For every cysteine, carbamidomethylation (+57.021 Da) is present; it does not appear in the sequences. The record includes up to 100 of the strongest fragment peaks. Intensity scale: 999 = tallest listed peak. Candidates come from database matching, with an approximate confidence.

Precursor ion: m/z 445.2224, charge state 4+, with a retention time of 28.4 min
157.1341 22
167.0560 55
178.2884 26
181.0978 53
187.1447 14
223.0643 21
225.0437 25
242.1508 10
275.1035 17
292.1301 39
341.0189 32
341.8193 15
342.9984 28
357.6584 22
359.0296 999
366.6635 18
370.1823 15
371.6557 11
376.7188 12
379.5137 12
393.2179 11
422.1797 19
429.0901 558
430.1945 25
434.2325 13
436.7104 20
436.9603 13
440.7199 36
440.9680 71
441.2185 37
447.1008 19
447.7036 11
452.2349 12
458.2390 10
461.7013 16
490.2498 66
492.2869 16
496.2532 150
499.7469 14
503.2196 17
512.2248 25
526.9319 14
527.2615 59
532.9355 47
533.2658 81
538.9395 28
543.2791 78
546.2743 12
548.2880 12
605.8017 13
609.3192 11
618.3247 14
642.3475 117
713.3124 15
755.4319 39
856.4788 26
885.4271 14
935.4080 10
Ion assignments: b2-NH3 (275.1035), b2 (292.1301), b10^3 (341.8193), b11^3 (379.5137), y4 (430.1945), prec-H2O^4 (440.7199), prec-NH3^4 (440.9680), prec-NH3^4+i (441.2185), y13^3 (458.2390), b9^2 (461.7013), y15^3 (496.2532), b10-H2O^2 (503.2196), b10^2 (512.2248), y16^3 (538.9395), y5 (543.2791), y12-H2O^2 (609.3192), y12^2 (618.3247), y6 (642.3475), y7 (755.4319), y8 (856.4788)
Candidate: YQGGHNAGHTLVIN(-nh3)GEK
Estimated confidence: medium, 70%
Other candidates: n/a
Measured neutral mass: 1776.860 Da

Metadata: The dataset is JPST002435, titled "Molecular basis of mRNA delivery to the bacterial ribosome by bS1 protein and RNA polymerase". The sample was prepared from Escherichia coli. The sample: fraction: peptide SEC fraction 11. Digested with trypsin. Acquisition: HCD on Orbitrap Fusion Lumos.